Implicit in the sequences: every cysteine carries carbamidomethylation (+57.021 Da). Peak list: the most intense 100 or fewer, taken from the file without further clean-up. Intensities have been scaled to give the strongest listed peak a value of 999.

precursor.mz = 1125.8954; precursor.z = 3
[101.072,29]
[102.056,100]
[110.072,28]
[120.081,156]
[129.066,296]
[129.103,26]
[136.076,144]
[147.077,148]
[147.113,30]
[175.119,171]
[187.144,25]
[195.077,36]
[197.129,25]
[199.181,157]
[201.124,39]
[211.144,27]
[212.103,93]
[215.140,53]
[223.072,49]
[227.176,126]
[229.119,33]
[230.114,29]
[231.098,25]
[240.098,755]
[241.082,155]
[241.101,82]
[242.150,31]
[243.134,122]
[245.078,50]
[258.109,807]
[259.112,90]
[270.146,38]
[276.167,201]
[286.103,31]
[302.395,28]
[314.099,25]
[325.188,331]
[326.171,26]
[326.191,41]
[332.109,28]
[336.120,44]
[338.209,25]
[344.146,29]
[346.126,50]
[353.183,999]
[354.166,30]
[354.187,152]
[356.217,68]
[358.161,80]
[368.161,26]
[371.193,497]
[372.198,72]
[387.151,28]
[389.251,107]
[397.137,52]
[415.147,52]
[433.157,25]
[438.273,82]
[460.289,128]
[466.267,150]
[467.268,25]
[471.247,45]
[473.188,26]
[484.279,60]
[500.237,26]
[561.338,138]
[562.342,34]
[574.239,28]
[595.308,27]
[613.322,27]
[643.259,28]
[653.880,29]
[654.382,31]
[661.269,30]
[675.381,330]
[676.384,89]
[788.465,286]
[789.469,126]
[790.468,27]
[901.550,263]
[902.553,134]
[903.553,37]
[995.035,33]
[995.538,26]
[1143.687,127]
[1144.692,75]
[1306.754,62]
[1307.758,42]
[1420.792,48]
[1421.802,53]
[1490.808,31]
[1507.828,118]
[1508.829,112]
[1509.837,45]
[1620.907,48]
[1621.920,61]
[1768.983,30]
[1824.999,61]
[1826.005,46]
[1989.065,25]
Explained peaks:
175.119: y1
276.167: y2
389.251: y3
460.289: y4
561.338: y5
675.381: y6
788.465: y7
901.550: y8
1143.687: y9
1306.754: y10
653.880: y10++
1420.792: y11
1507.828: y12
1620.907: y13
1824.999: y15
258.109: b2
371.193: b3
484.279: b4
613.322: b5
1490.808: y12-NH3
240.098: b2-H2O
241.082: b2-NH3
353.183: b3-H2O
354.166: b3-NH3
466.267: b4-H2O
595.308: b5-H2O
102.056: a1
230.114: a2
187.144: internal-IT-CO
197.129: internal-IT-H2O
199.181: internal-LL-CO
201.124: internal-LS
215.140: internal-IT
227.176: internal-LL
229.119: internal-DL
231.098: internal-TE
242.150: internal-QL
243.134: internal-LE
245.078: internal-ED
314.099: internal-EDS-H2O
332.109: internal-EDS
336.120: internal-DYG
338.209: internal-LLE-H2O
344.146: internal-DLD
346.126: internal-TED
356.217: internal-LLE
358.161: internal-LED
368.161: internal-YGF
433.157: internal-EDST
471.247: internal-LLED
473.188: internal-EDLD
101.072: Imm-Q
120.081: Imm-F
136.076: Imm-Y
241.101: b2-H2O 13C
259.112: b2 13C
354.187: b3-H2O 13C
372.198: b3 13C
467.268: b4-H2O 13C
562.342: y5 13C
654.382: y10++ 13C
676.384: y6 13C
789.469: y7 13C
790.468: y7 13C2
902.553: y8 13C
903.553: y8 13C2
1144.692: y9 13C
1307.758: y10 13C
1421.802: y11 13C
1508.829: y12 13C
1509.837: y12 13C2
1621.920: y13 13C
1826.005: y15 13C
Sequence: EQLLEDSTEDLDYGFLSNYK[+114.0429]LLNTAITR
Confidence: 0.99
Chemical formula: C148H231N37O53; Calculated monoisotopic mass: 3374.6518 Da; Intensity explained: 84%; Source protein: Probable helicase with zinc finger domain (HELZ, P42694); Protein positions: 1013-1040; Taxon: Homo sapiens

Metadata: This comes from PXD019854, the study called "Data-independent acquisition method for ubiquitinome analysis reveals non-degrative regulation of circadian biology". Sample species: Homo sapiens. Lysis in SDC buffer, reduction/alkylation, trypsin/LysC digestion; basic reversed-phase fractionation into 96 fractions concatenated into pools; K-ε-GG antibody diGly enrichment; nanoLC (50 cm C18) on Q Exactive HF-X, DDA Top12 HCD for library. Sample conditions: strain: U2OS; material: cells; treatment: MG132 (proteasome inhibitor); dose: 10 µM; time: 4 h; medium: DMEM with 10% fetal bovine serum; extract: diGly (K-ε-GG) antibody enrichment; fraction: pool P2. The digestion used trypsin. Fragmentation: HCD.